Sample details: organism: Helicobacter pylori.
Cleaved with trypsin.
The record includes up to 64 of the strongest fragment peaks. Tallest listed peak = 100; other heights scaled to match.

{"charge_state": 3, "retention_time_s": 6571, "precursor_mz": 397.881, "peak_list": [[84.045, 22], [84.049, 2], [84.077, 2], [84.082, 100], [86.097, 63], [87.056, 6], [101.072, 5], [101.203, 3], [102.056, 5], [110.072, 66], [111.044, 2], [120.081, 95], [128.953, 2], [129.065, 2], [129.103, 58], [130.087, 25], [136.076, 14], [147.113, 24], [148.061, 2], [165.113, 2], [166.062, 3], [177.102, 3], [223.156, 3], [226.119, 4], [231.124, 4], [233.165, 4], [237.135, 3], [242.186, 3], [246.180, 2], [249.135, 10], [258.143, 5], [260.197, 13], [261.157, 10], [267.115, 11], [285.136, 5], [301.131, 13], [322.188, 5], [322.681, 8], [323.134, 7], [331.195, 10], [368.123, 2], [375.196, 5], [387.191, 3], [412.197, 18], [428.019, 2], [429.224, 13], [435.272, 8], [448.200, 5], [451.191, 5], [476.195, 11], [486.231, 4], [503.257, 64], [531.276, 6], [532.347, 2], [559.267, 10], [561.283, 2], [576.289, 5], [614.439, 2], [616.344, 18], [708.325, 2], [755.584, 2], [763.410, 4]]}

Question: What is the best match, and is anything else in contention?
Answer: KYHFLGANNK (prob. 0.99)

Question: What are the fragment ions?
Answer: 84.08 is K-NH3 immonium | 86.10 is L/I immonium | 87.06 is N immonium | 101.07 is int GA-CO | 110.07 is H immonium | 120.08 is F immonium | 129.07 is int GA | 129.10 is y1-H2O | 130.09 is y1-NH3 | 136.08 is Y immonium | 147.11 is y1 | 261.16 is y2 | 285.14 is int HF | 301.13 is int YH | 375.20 is y3 | 412.20 is b3-NH3 | 429.22 is b3 | 448.20 is int YHF | 486.23 is y5-NH3 | 503.26 is y5 | 559.27 is b4-NH3 | 561.28 is int YHFL | 576.29 is b4 | 616.34 is y6 | 763.41 is y7

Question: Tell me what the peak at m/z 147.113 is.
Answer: Peak m/z 147.113 -> y1: the last residue (K), charge 1+.

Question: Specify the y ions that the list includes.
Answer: y1, y2, y3, y5, y6 and y7.

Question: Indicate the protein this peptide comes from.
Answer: Restriction endonuclease R.HpyAXII (hpyAXIIR, B6ED58, Helicobacter pylori), residues 79 to 88; number of other genes with the same peptide: 23.

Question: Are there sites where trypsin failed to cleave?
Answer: Yes, 1: after K1.